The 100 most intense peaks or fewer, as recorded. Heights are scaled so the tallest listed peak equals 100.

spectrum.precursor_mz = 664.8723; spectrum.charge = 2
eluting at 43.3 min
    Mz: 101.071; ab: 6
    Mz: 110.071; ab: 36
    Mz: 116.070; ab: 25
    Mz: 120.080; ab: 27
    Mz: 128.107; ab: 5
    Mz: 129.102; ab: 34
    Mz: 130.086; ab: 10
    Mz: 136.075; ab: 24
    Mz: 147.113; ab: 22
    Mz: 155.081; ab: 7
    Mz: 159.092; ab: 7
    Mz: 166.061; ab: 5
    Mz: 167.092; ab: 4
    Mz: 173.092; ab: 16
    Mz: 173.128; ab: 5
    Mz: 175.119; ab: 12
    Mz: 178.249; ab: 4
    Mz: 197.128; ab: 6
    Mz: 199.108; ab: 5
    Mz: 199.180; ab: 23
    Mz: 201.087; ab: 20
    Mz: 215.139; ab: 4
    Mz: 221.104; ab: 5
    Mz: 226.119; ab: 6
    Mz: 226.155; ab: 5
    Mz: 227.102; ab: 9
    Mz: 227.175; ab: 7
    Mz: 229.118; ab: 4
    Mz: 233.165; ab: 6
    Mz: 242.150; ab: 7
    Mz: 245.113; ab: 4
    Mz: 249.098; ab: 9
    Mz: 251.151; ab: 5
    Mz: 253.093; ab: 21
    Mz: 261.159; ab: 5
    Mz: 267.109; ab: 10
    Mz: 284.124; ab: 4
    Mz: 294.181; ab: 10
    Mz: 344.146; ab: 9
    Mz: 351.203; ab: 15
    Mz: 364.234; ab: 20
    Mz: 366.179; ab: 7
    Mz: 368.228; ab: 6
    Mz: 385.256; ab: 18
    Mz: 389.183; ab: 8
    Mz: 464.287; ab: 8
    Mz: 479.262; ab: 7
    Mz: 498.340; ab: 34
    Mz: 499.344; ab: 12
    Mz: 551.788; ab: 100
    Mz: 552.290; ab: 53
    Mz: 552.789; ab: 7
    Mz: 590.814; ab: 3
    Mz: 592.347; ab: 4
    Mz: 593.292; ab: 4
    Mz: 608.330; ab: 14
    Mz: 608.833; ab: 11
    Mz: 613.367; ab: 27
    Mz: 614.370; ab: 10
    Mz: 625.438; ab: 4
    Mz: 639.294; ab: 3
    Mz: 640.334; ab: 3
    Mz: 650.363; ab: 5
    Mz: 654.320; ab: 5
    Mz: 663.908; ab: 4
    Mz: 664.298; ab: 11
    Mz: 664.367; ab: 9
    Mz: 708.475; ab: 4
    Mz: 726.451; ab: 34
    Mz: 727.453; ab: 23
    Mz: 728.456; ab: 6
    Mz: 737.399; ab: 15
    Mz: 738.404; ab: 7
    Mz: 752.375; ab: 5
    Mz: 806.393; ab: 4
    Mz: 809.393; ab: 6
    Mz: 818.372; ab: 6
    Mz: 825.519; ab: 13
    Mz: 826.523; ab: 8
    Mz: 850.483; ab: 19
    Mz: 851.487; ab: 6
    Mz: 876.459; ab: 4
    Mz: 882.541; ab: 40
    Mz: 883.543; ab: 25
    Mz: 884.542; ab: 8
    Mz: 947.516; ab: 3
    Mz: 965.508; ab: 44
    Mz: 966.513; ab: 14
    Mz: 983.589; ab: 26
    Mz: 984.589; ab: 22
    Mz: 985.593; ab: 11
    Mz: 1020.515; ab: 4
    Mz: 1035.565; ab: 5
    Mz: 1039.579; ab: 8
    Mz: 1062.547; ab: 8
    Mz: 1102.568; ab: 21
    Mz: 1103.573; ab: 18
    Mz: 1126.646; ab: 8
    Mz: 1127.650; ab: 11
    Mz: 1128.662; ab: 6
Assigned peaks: 147.113 -> y1 +K | 294.181 -> y2 +F | 351.203 -> y3 +G | 464.287 -> y4 +L | 650.363 -> y5 +W | 737.399 -> y6 +S | 850.483 -> y7 +I | 965.508 -> y8 +D | 1102.568 -> y9 +H | 551.788 -> y9^2 | 608.330 -> y10^2 +L | 227.175 -> b2 +IL | 364.234 -> b3 +H | 479.262 -> b4 +D | 592.347 -> b5 +I | 1035.565 -> b9 | 129.102 -> y1-H2O | 130.086 -> y1-NH3 | 199.180 -> a2 | 366.179 -> int(LHD) | 110.071 -> Imm-H | 120.080 -> Imm-F | 159.092 -> Imm-W | 552.290 -> y9^2 isotope | 552.789 -> y9^2 2nd isotope | 608.833 -> y10^2 isotope | 738.404 -> y6 isotope | 851.487 -> y7 isotope | 966.513 -> y8 isotope | 1103.573 -> y9 isotope
Top candidate: ILHDISWLGFK (near certain)
PTMs: none
Chemical formula: C65H97N15O15
Calculated mass: 1327.7289 Da
Precursor mass error: +0.9 ppm
Cleavages seen: 10 of 10
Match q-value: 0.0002
Neutral mass: 1327.730 Da
Specificity: one end was not made by the enzyme

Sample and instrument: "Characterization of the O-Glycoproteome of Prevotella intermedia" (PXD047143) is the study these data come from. Sample species: Prevotella intermedia ATCC 25611 = DSM 20706. Recorded for this sample: strain: ATCC 25611. Digested with trypsin. Acquisition instrument: Orbitrap Fusion Lumos.